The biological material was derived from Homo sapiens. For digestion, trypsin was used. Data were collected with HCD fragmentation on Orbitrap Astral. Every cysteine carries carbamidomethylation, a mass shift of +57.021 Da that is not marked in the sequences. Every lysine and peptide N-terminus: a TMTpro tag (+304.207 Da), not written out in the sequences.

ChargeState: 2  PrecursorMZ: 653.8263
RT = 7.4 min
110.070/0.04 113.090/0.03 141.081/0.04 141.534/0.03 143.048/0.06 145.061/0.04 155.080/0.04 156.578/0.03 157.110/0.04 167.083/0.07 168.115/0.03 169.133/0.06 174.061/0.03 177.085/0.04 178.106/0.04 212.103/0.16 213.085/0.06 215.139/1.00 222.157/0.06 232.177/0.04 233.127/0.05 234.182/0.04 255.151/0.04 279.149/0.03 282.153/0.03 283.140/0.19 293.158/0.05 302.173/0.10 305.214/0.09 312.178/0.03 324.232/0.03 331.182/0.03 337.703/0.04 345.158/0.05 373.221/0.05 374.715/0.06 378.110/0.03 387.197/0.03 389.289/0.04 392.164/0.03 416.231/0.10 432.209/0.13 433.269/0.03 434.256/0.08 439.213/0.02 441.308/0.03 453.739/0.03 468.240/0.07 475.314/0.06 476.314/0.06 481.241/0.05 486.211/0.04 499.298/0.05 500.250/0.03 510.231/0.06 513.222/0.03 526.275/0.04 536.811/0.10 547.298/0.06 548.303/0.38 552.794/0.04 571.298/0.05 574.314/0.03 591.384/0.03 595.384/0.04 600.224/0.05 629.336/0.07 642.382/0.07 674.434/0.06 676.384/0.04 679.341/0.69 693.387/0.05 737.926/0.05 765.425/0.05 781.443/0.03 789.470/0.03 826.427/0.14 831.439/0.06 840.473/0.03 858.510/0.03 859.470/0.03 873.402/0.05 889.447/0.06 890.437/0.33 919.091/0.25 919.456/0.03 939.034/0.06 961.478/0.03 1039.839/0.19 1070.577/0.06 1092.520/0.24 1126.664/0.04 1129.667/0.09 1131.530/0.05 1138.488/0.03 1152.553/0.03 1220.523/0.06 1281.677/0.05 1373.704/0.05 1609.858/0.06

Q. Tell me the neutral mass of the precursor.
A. Using (m/z − 1.00728) × 2, the mass is 1305.638 Da.

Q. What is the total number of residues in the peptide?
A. Peptide length = 9 residues.

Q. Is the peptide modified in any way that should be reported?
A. Modifications to report: none.

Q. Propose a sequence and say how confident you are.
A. QDMPNAMPV (95%)

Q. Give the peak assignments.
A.
ion	m/z
y2	215.14
internal PNA	283.14
intact tag	305.21
b1	433.27
b2	548.30
b3	679.34
b5-NH3	873.40
b5	890.44
b6	961.48
b7	1092.52

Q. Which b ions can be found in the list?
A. b1, b2, b3, b5, b6 and b7.

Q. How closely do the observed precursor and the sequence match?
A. m/z calculated: 653.8264. Resulting error: -0.1 ppm.

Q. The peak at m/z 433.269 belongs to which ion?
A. Peak at m/z 433.269, assigned b1: the first residue (Q), charge 1+.